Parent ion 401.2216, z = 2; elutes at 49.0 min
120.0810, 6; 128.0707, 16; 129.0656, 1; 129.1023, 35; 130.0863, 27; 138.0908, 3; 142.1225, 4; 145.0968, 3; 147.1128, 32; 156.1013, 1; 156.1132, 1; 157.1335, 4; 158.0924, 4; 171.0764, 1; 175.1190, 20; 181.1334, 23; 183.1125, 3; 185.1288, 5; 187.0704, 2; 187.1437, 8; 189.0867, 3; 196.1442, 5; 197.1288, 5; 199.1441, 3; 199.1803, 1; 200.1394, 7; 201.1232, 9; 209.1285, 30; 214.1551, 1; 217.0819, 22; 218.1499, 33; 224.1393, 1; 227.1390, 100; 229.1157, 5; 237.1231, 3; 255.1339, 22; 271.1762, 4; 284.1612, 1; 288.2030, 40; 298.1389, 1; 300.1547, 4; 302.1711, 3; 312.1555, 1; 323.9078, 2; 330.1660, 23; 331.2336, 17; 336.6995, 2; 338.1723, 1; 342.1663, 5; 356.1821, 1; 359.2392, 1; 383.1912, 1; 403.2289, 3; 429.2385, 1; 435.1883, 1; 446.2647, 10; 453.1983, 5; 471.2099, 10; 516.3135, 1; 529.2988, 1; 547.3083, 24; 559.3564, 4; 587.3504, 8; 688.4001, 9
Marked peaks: 128.07 -> a1, 129.10 -> y1-H2O, 130.09 -> y1-NH3, 147.11 -> y1, 157.13 -> int(LA-CO), 185.13 -> int(LA), 189.09 -> int(TD-CO), 200.14 -> y2-H2O, 201.12 -> y2-NH3, 217.08 -> int(TD), 218.15 -> y2, 227.14 -> a2, 237.12 -> b2-H2O, 255.13 -> b2, 300.15 -> int(DLA), 312.16 -> int(TDL-H2O), 330.17 -> int(TDL), 331.23 -> y3, 338.17 -> b3-H2O, 356.18 -> b3, 429.24 -> y4-NH3, 446.26 -> y4, 453.20 -> b4-H2O, 471.21 -> b4, 529.30 -> y5-H2O, 547.31 -> y5
Top hit: (+26)-EVTDLAK
Match probability: 80%
Other contenders: none

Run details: Digest: trypsin. Data were collected on Q Exactive.